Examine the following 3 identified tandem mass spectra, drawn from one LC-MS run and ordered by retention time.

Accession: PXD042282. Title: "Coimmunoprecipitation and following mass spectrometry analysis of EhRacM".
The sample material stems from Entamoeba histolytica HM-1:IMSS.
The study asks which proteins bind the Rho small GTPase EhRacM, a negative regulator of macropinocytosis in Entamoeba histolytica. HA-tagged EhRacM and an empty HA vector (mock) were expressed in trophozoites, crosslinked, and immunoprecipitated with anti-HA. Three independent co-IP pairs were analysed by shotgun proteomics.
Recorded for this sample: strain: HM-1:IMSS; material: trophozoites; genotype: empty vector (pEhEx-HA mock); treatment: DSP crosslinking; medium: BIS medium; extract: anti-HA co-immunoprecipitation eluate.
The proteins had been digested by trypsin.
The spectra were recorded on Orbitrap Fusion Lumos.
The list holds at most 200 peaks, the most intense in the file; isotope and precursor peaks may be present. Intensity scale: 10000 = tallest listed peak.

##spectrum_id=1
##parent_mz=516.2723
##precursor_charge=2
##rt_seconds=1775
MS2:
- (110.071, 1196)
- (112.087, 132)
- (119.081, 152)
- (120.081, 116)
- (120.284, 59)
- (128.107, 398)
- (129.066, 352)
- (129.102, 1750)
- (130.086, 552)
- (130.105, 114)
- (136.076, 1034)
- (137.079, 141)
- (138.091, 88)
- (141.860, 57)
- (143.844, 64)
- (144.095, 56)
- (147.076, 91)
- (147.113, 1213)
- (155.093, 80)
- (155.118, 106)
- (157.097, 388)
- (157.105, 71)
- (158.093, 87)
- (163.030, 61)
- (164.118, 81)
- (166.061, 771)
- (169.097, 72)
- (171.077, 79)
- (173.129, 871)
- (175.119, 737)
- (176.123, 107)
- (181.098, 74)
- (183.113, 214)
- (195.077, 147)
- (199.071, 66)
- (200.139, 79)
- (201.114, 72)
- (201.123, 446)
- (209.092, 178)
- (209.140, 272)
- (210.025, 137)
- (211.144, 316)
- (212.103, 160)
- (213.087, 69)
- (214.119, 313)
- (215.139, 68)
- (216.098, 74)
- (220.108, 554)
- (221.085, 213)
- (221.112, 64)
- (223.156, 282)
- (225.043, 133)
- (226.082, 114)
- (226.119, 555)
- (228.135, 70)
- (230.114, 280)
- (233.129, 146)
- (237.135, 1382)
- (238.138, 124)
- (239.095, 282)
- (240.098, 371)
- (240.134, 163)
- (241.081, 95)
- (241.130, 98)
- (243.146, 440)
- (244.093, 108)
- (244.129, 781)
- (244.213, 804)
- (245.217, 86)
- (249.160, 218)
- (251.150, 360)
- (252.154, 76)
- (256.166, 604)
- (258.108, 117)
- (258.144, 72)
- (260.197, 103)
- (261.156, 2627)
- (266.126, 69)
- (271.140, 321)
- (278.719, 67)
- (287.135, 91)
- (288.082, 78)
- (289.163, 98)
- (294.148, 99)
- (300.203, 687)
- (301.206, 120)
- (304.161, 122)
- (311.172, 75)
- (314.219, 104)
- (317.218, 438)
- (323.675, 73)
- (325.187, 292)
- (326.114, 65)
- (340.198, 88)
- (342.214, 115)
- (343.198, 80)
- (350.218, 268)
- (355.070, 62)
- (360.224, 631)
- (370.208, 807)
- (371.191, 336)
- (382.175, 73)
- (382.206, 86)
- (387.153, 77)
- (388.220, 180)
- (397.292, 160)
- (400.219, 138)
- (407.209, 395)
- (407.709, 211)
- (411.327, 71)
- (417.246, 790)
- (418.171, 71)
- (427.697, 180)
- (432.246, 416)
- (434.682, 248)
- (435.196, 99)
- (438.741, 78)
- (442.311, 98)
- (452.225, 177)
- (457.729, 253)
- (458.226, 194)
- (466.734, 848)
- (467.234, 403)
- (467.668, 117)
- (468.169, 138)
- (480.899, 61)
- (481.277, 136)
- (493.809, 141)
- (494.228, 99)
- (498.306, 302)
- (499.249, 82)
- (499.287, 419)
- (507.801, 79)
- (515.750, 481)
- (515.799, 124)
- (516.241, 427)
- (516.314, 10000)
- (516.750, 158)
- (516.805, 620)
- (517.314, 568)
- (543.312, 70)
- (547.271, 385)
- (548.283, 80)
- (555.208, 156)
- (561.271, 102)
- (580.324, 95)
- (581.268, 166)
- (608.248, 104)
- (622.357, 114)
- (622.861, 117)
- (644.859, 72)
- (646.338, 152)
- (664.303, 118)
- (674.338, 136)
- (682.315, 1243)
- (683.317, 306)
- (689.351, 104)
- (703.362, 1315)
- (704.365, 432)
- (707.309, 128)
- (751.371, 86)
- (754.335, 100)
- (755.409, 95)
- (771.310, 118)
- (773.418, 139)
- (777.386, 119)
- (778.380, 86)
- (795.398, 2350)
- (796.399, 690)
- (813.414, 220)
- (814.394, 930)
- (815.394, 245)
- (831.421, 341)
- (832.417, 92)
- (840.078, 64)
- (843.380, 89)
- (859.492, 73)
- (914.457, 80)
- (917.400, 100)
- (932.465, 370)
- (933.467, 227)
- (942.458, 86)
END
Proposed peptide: VTQGVDDGIK
ID confidence: very high
Annotated peaks:
m/z 129.102: y1-H2O
m/z 130.086: y1-NH3
m/z 130.105: y1-H2O 13C
m/z 147.113: y1
m/z 173.129: a2
m/z 183.113: b2-H2O
m/z 201.123: b2
m/z 260.197: y2
m/z 287.135: int. TQG
m/z 288.082: int. DDG
m/z 311.172: b3-H2O
m/z 317.218: y3
m/z 323.675: y6++
m/z 387.153: int. GVDD
m/z 407.209: y8-H2O++
m/z 407.709: y8-H2O++ 13C
m/z 432.246: y4
m/z 457.729: y9-H2O++
m/z 458.226: y9-H2O++ 13C
m/z 466.734: y9++
m/z 467.234: y9++ 13C
m/z 547.271: y5
m/z 646.338: y6
m/z 703.362: y7
m/z 704.365: y7 13C
m/z 754.335: b8-H2O
m/z 813.414: y8-H2O
m/z 814.394: y8-NH3
m/z 815.394: y8-NH3 13C
m/z 831.421: y8
m/z 832.417: y8 13C
m/z 914.457: y9-H2O
m/z 932.465: y9
m/z 933.467: y9 13C

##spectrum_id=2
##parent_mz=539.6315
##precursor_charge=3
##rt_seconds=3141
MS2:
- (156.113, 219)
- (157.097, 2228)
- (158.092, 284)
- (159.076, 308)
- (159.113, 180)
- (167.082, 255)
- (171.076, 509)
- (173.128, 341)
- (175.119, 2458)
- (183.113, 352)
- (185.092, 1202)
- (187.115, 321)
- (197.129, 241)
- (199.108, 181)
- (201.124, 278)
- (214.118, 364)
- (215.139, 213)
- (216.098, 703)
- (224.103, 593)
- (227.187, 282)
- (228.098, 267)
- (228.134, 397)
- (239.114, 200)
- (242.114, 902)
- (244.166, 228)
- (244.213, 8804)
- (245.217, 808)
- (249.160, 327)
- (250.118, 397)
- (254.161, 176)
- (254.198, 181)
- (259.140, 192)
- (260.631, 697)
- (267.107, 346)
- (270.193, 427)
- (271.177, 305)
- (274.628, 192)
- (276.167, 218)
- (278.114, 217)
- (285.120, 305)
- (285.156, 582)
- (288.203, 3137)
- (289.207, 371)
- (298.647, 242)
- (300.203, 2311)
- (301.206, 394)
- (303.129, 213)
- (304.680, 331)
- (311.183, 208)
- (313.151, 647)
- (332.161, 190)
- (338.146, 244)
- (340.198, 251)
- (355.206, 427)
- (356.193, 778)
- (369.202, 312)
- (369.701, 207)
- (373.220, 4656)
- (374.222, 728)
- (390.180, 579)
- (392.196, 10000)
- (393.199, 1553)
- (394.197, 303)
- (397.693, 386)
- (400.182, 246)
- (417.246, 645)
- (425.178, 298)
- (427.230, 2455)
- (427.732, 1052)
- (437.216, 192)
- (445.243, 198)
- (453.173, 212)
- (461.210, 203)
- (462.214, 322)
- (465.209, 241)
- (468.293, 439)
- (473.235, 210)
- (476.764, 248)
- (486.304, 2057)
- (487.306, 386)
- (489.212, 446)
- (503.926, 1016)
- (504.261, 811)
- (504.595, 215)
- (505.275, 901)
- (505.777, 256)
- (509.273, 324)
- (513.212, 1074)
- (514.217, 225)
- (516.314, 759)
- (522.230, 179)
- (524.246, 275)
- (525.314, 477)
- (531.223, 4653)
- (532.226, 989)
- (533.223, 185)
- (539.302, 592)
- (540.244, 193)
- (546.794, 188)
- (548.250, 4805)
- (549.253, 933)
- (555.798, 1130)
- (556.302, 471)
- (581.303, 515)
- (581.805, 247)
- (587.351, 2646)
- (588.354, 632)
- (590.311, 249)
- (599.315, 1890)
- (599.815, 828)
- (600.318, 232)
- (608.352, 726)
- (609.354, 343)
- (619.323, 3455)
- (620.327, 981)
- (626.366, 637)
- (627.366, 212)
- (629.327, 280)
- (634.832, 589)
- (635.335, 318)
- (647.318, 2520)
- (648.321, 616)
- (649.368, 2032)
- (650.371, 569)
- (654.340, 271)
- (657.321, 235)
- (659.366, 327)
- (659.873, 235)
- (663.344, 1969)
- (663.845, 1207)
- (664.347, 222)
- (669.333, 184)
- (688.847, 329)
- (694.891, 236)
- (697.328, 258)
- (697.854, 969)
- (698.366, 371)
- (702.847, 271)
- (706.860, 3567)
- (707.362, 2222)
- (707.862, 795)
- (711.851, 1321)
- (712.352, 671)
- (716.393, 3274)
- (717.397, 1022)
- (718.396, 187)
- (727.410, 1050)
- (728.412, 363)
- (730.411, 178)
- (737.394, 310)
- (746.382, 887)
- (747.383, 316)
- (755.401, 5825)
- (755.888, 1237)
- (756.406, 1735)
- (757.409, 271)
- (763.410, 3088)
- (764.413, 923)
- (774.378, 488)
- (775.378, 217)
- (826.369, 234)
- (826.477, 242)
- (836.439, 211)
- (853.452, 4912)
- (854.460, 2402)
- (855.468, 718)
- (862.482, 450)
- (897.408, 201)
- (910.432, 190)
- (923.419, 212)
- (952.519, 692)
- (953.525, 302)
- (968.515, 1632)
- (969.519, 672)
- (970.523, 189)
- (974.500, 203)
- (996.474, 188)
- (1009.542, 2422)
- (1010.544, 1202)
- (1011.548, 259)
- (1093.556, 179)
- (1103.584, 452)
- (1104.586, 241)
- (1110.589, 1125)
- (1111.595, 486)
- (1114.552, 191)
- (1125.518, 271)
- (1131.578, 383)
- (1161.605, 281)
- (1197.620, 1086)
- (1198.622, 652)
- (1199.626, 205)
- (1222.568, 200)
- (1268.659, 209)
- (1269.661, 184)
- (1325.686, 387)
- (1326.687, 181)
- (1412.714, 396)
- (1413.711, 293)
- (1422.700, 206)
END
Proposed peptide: RPTIGTEVNYLPTR
ID confidence: very high
Annotated peaks:
m/z 158.092: y1-NH3
m/z 175.119: y1
m/z 187.115: y3++
m/z 254.161: b2
m/z 259.140: y2-NH3
m/z 276.167: y2
m/z 304.680: b6-H2O++
m/z 355.206: b3
m/z 356.193: y3-NH3
m/z 369.202: b7-H2O++
m/z 369.701: b7-H2O++ 13C
m/z 373.220: y3
m/z 374.222: y3 13C
m/z 468.293: b4
m/z 486.304: y4
m/z 487.306: y4 13C
m/z 525.314: b5
m/z 608.352: b6-H2O
m/z 609.354: b6-H2O 13C
m/z 626.366: b6
m/z 627.366: b6 13C
m/z 649.368: y5
m/z 650.371: y5 13C
m/z 727.410: a7
m/z 728.412: a7 13C
m/z 737.394: b7-H2O
m/z 746.382: y6-NH3
m/z 747.383: y6-NH3 13C
m/z 755.401: b7
m/z 756.406: b7 13C
m/z 757.409: b7 13C2
m/z 763.410: y6
m/z 764.413: y6 13C
m/z 862.482: y7
m/z 968.515: b9
m/z 969.519: b9 13C
m/z 970.523: b9 13C2
m/z 974.500: y8-NH3
m/z 1103.584: a10
m/z 1104.586: a10 13C
m/z 1114.552: b10-NH3
m/z 1131.578: b10

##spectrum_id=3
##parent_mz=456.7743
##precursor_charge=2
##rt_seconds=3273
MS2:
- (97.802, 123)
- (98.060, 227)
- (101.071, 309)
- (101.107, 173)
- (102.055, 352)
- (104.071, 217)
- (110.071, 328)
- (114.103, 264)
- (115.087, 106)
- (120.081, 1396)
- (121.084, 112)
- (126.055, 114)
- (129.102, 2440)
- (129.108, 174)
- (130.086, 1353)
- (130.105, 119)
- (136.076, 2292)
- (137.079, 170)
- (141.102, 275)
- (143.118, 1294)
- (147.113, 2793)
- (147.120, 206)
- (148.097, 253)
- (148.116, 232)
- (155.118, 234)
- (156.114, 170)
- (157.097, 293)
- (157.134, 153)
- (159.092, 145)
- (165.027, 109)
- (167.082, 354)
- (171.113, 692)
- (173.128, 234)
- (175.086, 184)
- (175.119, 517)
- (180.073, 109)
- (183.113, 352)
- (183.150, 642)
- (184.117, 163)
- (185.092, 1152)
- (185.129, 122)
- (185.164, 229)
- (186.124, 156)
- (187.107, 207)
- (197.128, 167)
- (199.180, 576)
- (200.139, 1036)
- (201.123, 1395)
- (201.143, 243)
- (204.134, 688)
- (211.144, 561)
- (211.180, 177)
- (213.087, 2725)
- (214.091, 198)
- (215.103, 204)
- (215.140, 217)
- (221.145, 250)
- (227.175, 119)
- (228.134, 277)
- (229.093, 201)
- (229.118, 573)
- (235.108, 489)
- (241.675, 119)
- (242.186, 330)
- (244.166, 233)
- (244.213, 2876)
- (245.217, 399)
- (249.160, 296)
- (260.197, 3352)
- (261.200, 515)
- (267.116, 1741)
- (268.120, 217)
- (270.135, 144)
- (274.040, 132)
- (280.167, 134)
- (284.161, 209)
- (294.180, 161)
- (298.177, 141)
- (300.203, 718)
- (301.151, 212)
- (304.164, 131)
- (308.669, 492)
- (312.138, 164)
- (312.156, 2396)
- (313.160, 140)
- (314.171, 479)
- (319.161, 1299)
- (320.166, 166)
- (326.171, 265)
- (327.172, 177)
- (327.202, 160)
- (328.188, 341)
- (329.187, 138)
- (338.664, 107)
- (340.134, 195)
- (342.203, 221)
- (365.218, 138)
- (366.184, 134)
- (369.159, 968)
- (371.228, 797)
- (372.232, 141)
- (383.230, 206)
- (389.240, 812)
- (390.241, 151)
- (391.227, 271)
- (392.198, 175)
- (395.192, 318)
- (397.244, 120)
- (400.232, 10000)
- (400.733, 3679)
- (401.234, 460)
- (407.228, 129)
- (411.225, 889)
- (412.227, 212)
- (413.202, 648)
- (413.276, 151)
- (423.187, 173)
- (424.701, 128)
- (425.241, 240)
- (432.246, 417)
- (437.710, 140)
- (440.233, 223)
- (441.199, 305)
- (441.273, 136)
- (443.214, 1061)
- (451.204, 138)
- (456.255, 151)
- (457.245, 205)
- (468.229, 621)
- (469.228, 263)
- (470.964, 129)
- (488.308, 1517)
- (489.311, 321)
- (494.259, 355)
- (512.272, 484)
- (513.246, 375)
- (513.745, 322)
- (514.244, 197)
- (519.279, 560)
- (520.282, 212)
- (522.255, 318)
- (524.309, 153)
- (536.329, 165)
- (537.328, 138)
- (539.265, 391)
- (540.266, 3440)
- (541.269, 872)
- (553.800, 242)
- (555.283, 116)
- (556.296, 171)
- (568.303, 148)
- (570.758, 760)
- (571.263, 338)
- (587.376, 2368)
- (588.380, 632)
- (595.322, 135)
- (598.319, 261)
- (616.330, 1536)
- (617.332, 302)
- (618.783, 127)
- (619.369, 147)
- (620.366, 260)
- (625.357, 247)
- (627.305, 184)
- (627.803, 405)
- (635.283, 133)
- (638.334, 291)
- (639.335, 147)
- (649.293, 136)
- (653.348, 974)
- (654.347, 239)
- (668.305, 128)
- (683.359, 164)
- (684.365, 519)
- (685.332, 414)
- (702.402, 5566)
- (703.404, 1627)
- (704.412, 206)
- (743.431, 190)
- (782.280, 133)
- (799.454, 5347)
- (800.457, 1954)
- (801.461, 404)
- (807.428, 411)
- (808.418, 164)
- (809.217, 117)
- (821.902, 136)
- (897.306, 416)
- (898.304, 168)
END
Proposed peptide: IPDVVEIK
ID confidence: very high
Annotated peaks:
m/z 101.107: imm. K
m/z 102.055: imm. E
m/z 129.102: y1-H2O
m/z 130.086: y1-NH3
m/z 130.105: y1-H2O 13C
m/z 147.113: y1
m/z 148.116: y1 13C
m/z 183.150: a2
m/z 185.092: int. PD-CO
m/z 187.107: int. DV-CO
m/z 201.123: int. VE-CO
m/z 211.144: b2
m/z 213.087: int. PD
m/z 214.091: int. PD 13C
m/z 215.103: int. DV
m/z 229.118: int. VE
m/z 242.186: y2-H2O
m/z 260.197: y2
m/z 261.200: y2 13C
m/z 298.177: a3
m/z 312.156: int. PDV
m/z 313.160: int. PDV 13C
m/z 314.171: int. DVV
m/z 326.171: b3
m/z 328.188: int. VVE
m/z 329.187: int. VVE 13C
m/z 342.203: int. VEI
m/z 371.228: y3-H2O
m/z 372.232: y3-H2O 13C
m/z 389.240: y3
m/z 390.241: y3 13C
m/z 391.227: y7-H2O++
m/z 397.244: a4
m/z 400.232: y7++
m/z 400.733: y7++ 13C
m/z 401.234: y7++ 13C2
m/z 407.228: b4-H2O
m/z 411.225: int. PDVV
m/z 412.227: int. PDVV 13C
m/z 425.241: b4
m/z 441.273: int. VVEI
m/z 443.214: int. DVVE
m/z 488.308: y4
m/z 489.311: y4 13C
m/z 524.309: b5
m/z 540.266: int. PDVVE
m/z 541.269: int. PDVVE 13C
m/z 587.376: y5
m/z 588.380: y5 13C
m/z 625.357: a6
m/z 653.348: b6
m/z 654.347: b6 13C
m/z 702.402: y6
m/z 703.404: y6 13C
m/z 704.412: y6 13C2
m/z 799.454: y7
m/z 800.457: y7 13C
m/z 801.461: y7 13C2